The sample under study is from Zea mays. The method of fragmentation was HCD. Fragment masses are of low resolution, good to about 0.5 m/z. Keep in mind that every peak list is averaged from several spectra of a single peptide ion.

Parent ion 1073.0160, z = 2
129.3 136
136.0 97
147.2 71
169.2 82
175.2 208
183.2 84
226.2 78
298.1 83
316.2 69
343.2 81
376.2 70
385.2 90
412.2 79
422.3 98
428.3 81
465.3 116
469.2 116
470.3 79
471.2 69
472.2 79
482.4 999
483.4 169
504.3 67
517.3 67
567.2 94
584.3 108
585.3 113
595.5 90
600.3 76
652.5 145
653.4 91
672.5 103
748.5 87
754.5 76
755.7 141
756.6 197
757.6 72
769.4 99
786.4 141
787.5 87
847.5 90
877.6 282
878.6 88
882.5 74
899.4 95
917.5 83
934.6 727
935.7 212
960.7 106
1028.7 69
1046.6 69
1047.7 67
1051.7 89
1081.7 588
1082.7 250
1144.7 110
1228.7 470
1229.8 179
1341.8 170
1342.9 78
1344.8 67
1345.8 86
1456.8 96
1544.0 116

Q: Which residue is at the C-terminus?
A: Residue: arginine (R).

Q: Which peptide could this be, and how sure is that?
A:
- EGENGDSDLFFGPQGLPPIR - 0.99

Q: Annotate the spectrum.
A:
175.2  y1
385.2  y3
482.4  y4
595.5  y5
652.5  y6
877.6  y8
934.6  y9
1081.7  y10
1228.7  y11
1341.8  y12
1456.8  y13
1544.0  y14
316.2  b3
917.5  b9
465.3  y4-NH3
169.2  b2-H2O
298.1  b3-H2O
412.2  b4-H2O
469.2  b5-H2O
584.3  b6-H2O
585.3  b6-NH3
786.4  b8-H2O
899.4  b9-H2O
1046.6  b10-H2O
483.4  y4 isotope
787.5  b8-H2O isotope
878.6  y8 isotope
935.7  y9 isotope
1082.7  y10 isotope
1229.8  y11 isotope
1342.9  y12 isotope

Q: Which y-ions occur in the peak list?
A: y1, y3, y4, y5, y6, y8, y9, y10, y11, y12, y13 and y14.

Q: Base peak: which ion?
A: The ion y4 gives the peak at m/z 482.4; it corresponds to the last 4 residues (PPIR), charge 1+.

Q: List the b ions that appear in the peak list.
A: b3 and b9.

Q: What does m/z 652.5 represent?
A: The peak at m/z 652.5 comes from y6, that is, the last 6 residues (GLPPIR), charge 1+.